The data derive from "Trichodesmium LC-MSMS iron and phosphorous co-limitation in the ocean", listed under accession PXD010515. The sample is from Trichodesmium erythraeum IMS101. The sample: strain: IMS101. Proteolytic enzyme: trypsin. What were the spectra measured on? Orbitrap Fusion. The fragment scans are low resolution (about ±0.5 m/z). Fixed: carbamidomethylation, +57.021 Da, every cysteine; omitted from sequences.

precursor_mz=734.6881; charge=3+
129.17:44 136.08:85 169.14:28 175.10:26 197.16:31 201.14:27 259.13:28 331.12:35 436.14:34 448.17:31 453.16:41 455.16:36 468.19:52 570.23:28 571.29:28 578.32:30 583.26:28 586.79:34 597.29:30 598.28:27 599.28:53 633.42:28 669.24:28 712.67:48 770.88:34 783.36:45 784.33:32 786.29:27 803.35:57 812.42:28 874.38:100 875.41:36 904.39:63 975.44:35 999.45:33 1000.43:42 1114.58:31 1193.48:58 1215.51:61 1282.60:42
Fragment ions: 331.12: y(3) +IAK, 468.19: y(4) +H, 597.29: y(5) +E, 783.36: y(6) +W, 999.45: y(8) +SE, 1114.58: y(9) +D, 1215.51: y(10) +T, 583.26: b(5), 874.38: b(8) +YGA, 201.14: y(2)-NH3, 259.13: b(2)-NH3, 786.29: b(7)-NH3, 803.35: b(7) or b(14) 2+, 136.08: Y immonium, 875.41: b(8) isotope
Match: KFYSGYGALTDSEWEHIAK [confident, 99%]
Mods: none | Formula: C102H144N24O31 | Calculated mass: 2201.0429 Da | Mass error: -0.2 ppm | Intensity explained: 43% | Bonds covered: 9 of 18 | Protein match: Alpha/beta hydrolase fold (Tery_4162, Q10X56) | Position in protein: 166-184 | Protein's organism: Trichodesmium erythraeum | Precursor neutral mass: 2201.042 Da | Residues whose order the peaks leave open: K1-G5, Y6-A8, S12-E13, I17-K19